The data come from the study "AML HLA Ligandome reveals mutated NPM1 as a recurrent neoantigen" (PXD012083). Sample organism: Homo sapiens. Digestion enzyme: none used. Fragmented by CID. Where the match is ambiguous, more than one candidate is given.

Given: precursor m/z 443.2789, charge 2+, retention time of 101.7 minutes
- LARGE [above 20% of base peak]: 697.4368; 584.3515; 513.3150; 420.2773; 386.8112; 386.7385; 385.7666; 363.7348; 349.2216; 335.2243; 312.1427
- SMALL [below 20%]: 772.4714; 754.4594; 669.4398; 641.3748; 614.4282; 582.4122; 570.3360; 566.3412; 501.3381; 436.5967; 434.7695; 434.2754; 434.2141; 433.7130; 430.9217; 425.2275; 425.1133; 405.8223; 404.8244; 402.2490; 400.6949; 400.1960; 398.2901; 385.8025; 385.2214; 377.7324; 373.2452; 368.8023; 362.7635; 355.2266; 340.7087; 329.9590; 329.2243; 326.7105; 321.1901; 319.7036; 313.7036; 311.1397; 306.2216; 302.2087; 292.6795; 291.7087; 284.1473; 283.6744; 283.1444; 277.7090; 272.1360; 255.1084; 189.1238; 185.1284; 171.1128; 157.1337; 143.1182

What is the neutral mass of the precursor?
Applying (m/z − 1.00728) × 2 yields 884.543 Da.

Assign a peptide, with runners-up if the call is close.
DRLKAIGL [confident]

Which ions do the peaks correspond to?
189.1238	y2
302.2087	y3
373.2452	y4
501.3381	y5
614.4282	y6
385.7666	y7^2+
272.1360	b2
385.2214	b3
513.3150	b4
584.3515	b5
292.6795	b5^2+
697.4368	b6
349.2216	b6^2+
754.4594	b7
377.7324	b7^2+
171.1128	y2-H2O
255.1084	b2-NH3
566.3412	b5-H2O
283.6744	b5-H2O^2+
340.7087	b6-NH3^2+
669.4398	a6
434.2754	precursor-H2O^2+
434.7695	precursor-NH3^2+
157.1337	int. AI-CO
185.1284	int. AI
398.2901	int. RLK

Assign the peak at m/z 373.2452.
m/z 373.2452, ion y4, the last 4 residues (AIGL), charge 1+.

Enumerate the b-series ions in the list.
b2, b3, b4, b5, b6 and b7.

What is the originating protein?
Ribonuclease P protein subunit p38 (RPP38, P78345), residues 50 to 57.

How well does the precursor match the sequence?
The calculated m/z is 443.2795, so the error is -1.2 ppm.